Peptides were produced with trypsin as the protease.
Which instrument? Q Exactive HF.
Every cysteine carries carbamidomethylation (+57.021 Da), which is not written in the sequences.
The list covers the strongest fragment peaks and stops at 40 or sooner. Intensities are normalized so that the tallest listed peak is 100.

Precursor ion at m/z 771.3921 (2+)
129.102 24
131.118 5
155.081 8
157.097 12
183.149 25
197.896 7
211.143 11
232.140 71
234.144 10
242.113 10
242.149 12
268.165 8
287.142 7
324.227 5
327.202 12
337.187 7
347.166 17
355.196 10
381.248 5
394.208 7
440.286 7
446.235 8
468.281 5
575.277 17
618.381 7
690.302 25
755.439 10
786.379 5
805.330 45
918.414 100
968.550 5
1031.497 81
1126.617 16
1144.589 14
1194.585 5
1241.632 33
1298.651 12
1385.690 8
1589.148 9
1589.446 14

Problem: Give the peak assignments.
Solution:
mz,ion
232.14,y2
347.17,y3
446.24,y4
575.28,y5
690.30,y6
805.33,y7
918.41,y8
1031.50,y9
1144.59,y10
1241.63,y11
1298.65,y12
1385.69,y13
157.10,b2
129.10,a2
155.08,internal GP
183.15,internal PI-CO
211.14,internal PI
242.11,internal SGP
268.17,internal GPI
324.23,internal PII
355.20,internal SGPI
381.25,internal GPII

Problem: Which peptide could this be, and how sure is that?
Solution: GVSGPIILDDEVN(deam)GR
ID confidence: near certain